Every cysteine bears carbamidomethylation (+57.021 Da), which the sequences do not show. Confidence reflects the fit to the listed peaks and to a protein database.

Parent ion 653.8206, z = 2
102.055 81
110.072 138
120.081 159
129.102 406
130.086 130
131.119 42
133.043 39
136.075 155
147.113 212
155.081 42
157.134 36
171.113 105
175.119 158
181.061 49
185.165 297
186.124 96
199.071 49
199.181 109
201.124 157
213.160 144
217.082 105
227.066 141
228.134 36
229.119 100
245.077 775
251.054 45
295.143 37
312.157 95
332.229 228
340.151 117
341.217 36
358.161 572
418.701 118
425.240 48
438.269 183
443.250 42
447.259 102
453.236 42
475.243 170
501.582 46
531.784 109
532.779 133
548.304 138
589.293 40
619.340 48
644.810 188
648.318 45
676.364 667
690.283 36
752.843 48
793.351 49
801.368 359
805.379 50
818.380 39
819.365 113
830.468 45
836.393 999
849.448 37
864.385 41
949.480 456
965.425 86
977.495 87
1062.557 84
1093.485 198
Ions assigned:
147.113 y1+ +K
332.229 y3+ +GK
447.259 y4+ +D
548.304 y5+ +T
619.340 y6+ +A
676.364 y7+ +G
836.393 y8+ +C
418.701 y8++
949.480 y9+ +L
475.243 y9++
1062.557 y10+ +L
531.784 y10++
589.293 y11++ +D
245.077 b2+ +ED
358.161 b3+ +L
129.102 y1-H2O+
130.086 y1-NH3+
818.380 y8-H2O+
819.365 y8-NH3+
227.066 b2-H2O+
340.151 b3-H2O+
453.236 b4-H2O+
102.055 a1+
217.082 a2+
644.810 precursor-H2O++
186.124 int. GK
201.124 int. DL-CO
229.119 int. DL
133.043 immonium C(cam)
Peptide: EDLLCGATDGKK, probability 0.99
Modified residues: only the fixed ones
From protein: Cation-independent mannose-6-phosphate receptor (IGF2R, P11717)

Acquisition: Biological source: Homo sapiens. Enzyme used for proteolysis: trypsin. MS2 fragmentation method: HCD.